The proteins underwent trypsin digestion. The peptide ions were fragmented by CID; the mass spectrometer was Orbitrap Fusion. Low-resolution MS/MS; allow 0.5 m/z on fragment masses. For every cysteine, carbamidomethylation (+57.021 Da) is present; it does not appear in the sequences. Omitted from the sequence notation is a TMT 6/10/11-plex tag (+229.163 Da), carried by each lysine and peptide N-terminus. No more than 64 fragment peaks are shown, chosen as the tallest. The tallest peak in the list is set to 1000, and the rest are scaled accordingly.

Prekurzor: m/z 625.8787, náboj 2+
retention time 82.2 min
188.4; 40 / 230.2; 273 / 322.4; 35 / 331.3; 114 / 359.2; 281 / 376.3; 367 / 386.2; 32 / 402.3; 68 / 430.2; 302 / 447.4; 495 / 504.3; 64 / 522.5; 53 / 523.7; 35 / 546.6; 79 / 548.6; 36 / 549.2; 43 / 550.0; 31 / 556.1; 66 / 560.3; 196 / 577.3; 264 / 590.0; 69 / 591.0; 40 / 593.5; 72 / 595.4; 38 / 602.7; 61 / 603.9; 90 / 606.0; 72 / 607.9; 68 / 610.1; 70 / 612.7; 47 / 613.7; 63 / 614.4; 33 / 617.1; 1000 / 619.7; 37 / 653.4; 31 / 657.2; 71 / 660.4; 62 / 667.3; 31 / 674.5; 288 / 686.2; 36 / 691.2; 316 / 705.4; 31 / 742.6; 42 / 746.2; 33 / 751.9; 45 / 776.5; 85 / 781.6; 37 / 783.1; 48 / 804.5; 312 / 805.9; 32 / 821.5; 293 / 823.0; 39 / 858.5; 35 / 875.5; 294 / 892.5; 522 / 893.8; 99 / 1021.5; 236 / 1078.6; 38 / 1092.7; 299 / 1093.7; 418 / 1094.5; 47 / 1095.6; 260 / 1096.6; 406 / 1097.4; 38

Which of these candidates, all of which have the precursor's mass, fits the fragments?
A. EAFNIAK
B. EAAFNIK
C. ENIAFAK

Candidate A. In terms of matched b and y ions, the counts are 12 for A, 7 for B and 7 for C.

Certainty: confident
Peak assignments: 331.3: a1+, 359.2: b1+, 376.3: y1+, 402.3: a2+, 430.2: b2+, 447.4: y2+, 549.2: a3+, 560.3: y3+, 577.3: b3+, 617.1: precursor-H2O++, 674.5: y4+, 691.2: b4+, 776.5: a5+, 804.5: b5+, 821.5: y5+, 858.5: b6-NH3+, 875.5: b6+, 892.5: y6+